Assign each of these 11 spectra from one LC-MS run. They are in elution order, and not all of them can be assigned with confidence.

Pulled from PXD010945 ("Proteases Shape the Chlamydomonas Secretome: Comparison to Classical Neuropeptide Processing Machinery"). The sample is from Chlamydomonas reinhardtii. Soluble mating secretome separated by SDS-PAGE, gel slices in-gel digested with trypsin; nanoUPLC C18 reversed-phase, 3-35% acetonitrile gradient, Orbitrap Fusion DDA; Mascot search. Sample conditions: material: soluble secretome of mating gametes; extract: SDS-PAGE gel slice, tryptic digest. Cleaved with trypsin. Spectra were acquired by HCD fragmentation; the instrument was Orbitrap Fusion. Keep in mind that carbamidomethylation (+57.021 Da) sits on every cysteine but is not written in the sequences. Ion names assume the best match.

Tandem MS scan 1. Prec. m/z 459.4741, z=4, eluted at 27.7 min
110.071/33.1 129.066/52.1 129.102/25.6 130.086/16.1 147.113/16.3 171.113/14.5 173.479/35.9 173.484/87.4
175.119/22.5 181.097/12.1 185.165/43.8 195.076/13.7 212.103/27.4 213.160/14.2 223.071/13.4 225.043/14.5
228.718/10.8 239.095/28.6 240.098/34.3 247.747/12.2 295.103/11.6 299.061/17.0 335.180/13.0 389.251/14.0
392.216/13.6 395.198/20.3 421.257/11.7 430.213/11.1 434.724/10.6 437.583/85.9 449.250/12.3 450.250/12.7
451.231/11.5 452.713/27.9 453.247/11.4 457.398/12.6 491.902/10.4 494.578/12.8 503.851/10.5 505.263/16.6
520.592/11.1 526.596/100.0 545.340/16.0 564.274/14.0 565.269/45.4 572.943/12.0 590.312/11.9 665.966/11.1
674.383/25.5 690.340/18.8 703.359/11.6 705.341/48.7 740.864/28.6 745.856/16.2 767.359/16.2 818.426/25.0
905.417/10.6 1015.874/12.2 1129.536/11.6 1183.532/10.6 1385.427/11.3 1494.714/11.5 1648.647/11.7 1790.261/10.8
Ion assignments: immonium H = 110.071, y1-H2O = 129.102, y1-NH3 = 130.086, y1 = 147.113, b2-H2O = 240.098, y3 = 395.198, PTLH internal = 449.250, y8 2+ = 452.713, y14 3+ = 526.596, y10 2+ = 565.269, y12 2+ = 690.340, y7-CH4SO = 703.359, y13 2+ = 740.864, y7 = 767.359, y10 = 1129.536
Proposed sequence: EQPTLHPQHGSVEM(ox)TK
Reliability: 0.99
Molecular formula: C77H123N23O27S; Error: -0.4 ppm; Matched intensity: 30%; Observed mass: 1833.867 Da

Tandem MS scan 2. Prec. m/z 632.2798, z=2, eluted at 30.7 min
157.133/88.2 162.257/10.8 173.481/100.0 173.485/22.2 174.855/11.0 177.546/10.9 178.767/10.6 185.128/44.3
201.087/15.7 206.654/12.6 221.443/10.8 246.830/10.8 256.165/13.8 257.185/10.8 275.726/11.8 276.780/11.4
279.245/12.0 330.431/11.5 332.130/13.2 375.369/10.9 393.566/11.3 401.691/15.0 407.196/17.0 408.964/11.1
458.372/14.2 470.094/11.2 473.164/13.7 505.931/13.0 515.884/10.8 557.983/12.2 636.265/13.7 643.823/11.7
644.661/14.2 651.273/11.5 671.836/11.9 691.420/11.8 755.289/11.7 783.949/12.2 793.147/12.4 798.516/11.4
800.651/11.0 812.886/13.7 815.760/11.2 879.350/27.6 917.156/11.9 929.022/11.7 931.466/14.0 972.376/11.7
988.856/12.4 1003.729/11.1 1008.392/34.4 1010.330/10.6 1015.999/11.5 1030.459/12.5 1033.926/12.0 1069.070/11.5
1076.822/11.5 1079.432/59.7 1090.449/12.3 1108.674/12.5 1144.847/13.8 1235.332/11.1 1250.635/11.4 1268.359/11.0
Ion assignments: a2 = 157.133, b2 = 185.128, b3 = 256.165, y3 = 407.196, NEND internal = 473.164, y5 = 636.265, y7 = 879.350, y8 = 1008.392, y9 = 1079.432
Proposed sequence: ALAENENDMEK
Reliability: 0.99
Molecular formula: C50H82N14O22S; Error: +0.1 ppm; Matched intensity: 29%; Observed mass: 1262.545 Da

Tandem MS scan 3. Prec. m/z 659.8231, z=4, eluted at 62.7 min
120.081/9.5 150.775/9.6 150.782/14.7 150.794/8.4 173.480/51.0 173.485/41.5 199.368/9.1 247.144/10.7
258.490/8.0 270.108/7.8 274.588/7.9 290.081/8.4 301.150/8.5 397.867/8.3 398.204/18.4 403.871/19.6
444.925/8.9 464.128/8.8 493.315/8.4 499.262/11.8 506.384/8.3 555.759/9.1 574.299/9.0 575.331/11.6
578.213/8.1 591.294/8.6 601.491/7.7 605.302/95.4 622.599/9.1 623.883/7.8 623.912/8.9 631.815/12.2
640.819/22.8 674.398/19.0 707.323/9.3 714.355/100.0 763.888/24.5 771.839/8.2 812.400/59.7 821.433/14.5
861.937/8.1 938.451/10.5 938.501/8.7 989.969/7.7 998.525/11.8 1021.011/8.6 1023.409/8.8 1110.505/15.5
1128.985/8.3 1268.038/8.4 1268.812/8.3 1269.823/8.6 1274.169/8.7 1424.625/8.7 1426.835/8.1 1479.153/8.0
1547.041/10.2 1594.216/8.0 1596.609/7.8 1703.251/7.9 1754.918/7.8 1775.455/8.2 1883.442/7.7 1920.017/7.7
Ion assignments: immonium F = 120.081, VF internal = 247.144, PDG internal = 270.108, CE internal = 290.081, DGK internal = 301.150, PDGK internal = 398.204, y11 3+ = 403.871, y9 2+ = 499.262, b10 2+ = 555.759, b6 = 575.331, y12-H2O 2+ = 631.815, y12 2+ = 640.819, b7 = 674.398, y14 2+ = 763.888, y7 = 812.400, b8 = 821.433, b10 = 1110.505
Proposed sequence: GAPHVLVM(ox)CEVFAPDGKPHSTNTR
Reliability: 0.90
Molecular formula: C113H178N34O35S2; Error: -0.1 ppm; Matched intensity: 30%; Observed mass: 2635.263 Da

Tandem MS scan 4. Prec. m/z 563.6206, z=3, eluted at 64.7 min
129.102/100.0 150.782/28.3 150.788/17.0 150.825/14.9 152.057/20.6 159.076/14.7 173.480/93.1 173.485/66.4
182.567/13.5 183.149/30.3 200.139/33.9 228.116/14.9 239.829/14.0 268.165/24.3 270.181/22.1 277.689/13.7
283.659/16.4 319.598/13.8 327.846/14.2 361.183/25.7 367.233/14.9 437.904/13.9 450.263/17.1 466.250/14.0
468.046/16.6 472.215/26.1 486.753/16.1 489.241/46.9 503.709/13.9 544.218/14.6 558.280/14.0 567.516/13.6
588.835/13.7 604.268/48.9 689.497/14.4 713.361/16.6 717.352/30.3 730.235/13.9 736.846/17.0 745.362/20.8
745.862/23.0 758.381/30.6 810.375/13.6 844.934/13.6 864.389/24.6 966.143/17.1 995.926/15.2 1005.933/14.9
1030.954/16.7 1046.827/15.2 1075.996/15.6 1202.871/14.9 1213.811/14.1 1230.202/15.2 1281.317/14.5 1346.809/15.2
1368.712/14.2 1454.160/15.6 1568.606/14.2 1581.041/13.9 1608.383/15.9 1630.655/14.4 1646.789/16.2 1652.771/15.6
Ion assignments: b2 = 200.139, PIG internal = 268.165, IGV internal = 270.181, y3 = 361.183, PIGV internal = 367.233, y4-NH3 = 472.215, b9 2+ = 486.753, y4 = 489.241, y5 = 604.268, y13-CH4SO 2+ = 713.361, y6 = 717.352, y13-NH3 2+ = 736.846, y13 2+ = 745.362, y13 2+ iso1 = 745.862, y7 = 864.389
Proposed sequence: AKPIGVMQM(ox)LDQGER
Reliability: 0.85
Molecular formula: C70H121N21O23S2; Error: +0.8 ppm; Matched intensity: 28%; Observed mass: 1687.840 Da

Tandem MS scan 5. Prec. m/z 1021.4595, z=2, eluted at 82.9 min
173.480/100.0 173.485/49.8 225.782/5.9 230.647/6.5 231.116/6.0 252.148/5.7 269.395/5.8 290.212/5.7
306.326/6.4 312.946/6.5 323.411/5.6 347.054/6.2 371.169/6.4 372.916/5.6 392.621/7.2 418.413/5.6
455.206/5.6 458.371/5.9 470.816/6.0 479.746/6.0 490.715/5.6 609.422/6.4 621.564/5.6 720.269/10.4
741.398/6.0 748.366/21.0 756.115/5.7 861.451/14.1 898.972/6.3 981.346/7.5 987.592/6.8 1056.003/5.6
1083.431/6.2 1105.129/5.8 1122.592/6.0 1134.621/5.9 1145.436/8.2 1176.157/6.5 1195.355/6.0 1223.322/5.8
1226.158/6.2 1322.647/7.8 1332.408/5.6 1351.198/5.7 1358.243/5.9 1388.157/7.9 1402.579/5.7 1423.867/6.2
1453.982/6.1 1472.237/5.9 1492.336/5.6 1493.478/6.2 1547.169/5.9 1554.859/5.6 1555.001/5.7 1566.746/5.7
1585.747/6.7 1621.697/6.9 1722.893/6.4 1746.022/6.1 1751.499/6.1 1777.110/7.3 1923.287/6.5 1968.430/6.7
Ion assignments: b2 = 231.116, b6 = 720.269, y7 = 748.366, y8 = 861.451, b8 = 981.346, y12 = 1322.647
Proposed sequence: VMDCDVNM(ox)SIIGDGCVIK
Reliability: 0.90
Molecular formula: C82H140N22O30S4; Error: +2.7 ppm; Matched intensity: 12%; Observed mass: 2040.904 Da

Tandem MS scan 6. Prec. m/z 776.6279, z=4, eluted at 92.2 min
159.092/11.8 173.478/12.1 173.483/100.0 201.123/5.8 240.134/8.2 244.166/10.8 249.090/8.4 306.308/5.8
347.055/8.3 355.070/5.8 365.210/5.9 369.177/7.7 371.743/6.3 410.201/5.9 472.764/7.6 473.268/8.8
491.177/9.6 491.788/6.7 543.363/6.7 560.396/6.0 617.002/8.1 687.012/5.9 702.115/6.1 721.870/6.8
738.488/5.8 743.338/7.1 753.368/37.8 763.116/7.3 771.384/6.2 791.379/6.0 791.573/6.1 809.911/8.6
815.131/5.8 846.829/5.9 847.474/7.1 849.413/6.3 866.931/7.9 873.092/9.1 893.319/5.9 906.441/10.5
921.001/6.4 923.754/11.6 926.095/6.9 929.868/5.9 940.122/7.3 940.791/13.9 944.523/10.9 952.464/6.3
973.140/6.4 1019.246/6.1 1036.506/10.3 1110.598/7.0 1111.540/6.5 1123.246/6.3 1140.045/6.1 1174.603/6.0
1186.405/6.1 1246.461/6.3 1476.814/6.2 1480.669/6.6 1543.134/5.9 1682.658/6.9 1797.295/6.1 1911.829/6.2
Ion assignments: immonium W = 159.092, y2 = 244.166, b4-H2O = 369.177, y8 2+ = 472.764, y8 2+ iso1 = 473.268, PDYD internal = 491.177, b14 2+ = 743.338, y13 2+ = 753.368, b15-NH3 2+ = 791.379, y14 2+ = 809.911, y7 = 847.474, y15 2+ = 866.931, y24 3+ = 906.441, y25 3+ = 940.122, y8 = 944.523, y26 3+ = 973.140, b11-H2O = 1036.506
Proposed sequence: EGVTTATSHGLWMNIPDYDAPTQM(ox)VKPK
Reliability: 0.90
Molecular formula: C136H211N35O44S2; Error: +1.1 ppm; Matched intensity: 30%; Observed mass: 3102.482 Da

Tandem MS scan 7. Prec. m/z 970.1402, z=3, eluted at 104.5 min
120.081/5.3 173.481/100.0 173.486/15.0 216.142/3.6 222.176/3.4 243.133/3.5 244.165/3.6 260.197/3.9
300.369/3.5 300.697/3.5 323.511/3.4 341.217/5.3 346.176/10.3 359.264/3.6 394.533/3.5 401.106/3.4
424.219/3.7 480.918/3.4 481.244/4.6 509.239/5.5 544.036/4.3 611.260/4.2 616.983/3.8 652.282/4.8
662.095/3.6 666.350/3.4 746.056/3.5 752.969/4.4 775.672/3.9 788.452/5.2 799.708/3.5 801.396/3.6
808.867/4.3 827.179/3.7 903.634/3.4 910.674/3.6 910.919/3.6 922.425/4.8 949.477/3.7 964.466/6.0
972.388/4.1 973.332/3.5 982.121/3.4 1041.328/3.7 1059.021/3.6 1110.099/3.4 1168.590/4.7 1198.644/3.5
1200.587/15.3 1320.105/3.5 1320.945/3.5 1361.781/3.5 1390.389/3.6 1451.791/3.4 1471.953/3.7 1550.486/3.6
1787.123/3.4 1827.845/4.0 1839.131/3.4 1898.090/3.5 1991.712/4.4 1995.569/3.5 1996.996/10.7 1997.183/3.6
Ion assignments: immonium F = 120.081, y2 = 260.197, b3 = 346.176, y3 = 359.264, a4 = 481.244, b4 = 509.239, b11 2+ = 652.282, y8 = 788.452, b14 2+ = 808.867, parent-NH3 3+ = 964.466, y22-CH4SO 2+ = 1168.590, y22 2+ = 1200.587
Proposed sequence: TPFYPM(ox)MPGHQLAEYNNLESAAAVIK
Reliability: 0.45
Next best: TPFYPMM(ox)PGHQLAEYNNLESAAAVIK 0.45
These differ only in where the modification sits.
Observed mass: 2907.399 Da

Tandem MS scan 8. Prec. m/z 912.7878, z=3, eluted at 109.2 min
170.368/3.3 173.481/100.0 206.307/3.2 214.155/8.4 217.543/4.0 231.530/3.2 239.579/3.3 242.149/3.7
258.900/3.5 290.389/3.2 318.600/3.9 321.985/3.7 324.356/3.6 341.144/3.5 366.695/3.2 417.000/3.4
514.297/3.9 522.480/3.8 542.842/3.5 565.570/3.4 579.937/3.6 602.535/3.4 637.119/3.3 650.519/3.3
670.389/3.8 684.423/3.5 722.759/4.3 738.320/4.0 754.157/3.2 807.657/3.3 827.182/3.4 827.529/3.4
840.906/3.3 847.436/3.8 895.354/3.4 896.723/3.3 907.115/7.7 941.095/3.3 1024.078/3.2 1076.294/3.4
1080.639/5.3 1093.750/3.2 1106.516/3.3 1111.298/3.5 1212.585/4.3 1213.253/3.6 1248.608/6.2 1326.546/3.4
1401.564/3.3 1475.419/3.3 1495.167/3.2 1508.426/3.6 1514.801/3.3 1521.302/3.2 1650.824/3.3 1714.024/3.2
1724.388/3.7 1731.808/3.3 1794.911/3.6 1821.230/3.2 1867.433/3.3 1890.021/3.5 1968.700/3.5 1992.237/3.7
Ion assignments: a2 = 214.155, b2 = 242.149, y4 = 514.297, y6 = 670.389, b13-H2O 2+ = 738.320, parent-NH3 3+ = 907.115, y10 = 1080.639, y21 2+ = 1212.585
Proposed sequence: QIASASMYDFHNQYPSLLGVPELR
Reliability: 0.60
Observed mass: 2735.342 Da

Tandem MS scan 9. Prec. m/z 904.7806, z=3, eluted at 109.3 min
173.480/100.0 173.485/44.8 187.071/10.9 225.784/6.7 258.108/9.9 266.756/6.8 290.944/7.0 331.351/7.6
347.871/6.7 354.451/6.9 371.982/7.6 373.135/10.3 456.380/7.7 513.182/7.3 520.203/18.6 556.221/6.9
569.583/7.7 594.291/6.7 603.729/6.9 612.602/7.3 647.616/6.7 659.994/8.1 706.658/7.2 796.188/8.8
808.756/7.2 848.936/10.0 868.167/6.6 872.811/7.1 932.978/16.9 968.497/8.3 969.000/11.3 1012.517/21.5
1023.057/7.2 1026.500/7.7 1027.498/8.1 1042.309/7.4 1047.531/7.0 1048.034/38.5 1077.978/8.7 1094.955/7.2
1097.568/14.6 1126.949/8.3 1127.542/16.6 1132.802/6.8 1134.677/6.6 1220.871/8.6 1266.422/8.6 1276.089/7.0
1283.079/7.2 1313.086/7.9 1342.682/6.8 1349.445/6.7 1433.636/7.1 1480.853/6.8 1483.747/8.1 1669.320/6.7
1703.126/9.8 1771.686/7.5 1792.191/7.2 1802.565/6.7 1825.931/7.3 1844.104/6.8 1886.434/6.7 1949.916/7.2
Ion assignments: b2 = 187.071, b3 = 258.108, b4 = 373.135, b5 = 520.203, y15 2+ = 848.936, y17 2+ = 932.978, y18 2+ = 968.497, y18 2+ iso1 = 969.000, y8 = 1026.500, y8 iso1 = 1027.498, y20 2+ = 1047.531, y9 = 1127.542, y13 = 1483.747
Proposed sequence: DAADFVASAPANVAATITPQHMLMNR
Reliability: 0.90
Molecular formula: C116H186N34O37S2; Error: +1.5 ppm; Matched intensity: 21%; Observed mass: 2711.320 Da

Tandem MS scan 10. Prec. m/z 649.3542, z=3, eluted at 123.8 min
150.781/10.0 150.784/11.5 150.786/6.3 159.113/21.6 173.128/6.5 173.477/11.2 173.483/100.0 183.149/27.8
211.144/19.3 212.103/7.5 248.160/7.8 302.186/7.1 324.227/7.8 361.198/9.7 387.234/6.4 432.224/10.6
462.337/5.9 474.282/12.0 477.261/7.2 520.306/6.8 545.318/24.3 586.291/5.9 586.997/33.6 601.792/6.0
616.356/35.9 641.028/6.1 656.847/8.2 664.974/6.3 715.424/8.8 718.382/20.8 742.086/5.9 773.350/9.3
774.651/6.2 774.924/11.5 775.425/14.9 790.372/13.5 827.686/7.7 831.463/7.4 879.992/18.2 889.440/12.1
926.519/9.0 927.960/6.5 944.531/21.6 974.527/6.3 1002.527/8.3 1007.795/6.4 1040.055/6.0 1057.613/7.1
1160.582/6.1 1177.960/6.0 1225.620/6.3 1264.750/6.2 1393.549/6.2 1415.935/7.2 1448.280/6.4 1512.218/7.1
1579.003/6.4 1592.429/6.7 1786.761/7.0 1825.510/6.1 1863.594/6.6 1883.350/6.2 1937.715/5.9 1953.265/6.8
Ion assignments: y2 = 361.198, b4 = 432.224, y3 = 474.282, y10-H2O 2+ = 520.306, y4 = 545.318, y5 = 616.356, y6 = 715.424, b7-NH3 = 773.350, b7 = 790.372, b8 = 889.440, y9-H2O = 926.519, y9 = 944.531, a9 = 974.527, b9 = 1002.527, y10 = 1057.613
Proposed sequence: FGQVTEQVIGATVAALWR
Reliability: 0.99
Molecular formula: C89H140N24O25; Error: -0.7 ppm; Matched intensity: 26%; Observed mass: 1945.041 Da

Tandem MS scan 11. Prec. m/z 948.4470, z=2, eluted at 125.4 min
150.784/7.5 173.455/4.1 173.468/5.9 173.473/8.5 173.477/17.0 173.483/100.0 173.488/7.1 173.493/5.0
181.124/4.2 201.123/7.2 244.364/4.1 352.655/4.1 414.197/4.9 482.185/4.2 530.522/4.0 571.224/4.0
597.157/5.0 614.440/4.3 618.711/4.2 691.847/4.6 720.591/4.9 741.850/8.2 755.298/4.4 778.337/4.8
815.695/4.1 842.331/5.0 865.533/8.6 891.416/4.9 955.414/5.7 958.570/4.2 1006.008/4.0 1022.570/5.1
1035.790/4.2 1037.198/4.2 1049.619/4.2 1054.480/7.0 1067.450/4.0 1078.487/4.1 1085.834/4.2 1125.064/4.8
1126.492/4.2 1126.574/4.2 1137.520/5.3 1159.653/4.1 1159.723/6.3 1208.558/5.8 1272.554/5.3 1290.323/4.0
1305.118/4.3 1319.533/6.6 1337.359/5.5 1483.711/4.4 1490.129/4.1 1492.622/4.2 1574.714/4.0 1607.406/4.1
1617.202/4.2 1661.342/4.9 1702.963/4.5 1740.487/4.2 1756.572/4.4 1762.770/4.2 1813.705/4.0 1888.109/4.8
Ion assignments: a2 = 201.123, b4 = 414.197, y3 = 482.185, y13 2+ = 741.850, y6 = 755.298, y7-CH4SO = 778.337, y7 = 842.331, y8-CH4SO = 891.416, y8 = 955.414, y9 = 1054.480, y10-CH4SO = 1137.520, y11-CH4SO = 1208.558, y11 = 1272.554
Proposed sequence: DLANPLAM(ox)VLSAAMM(ox)CR
Reliability: 0.85
Molecular formula: C77H134N22O25S4; Error: +1.1 ppm; Matched intensity: 17%; Observed mass: 1894.879 Da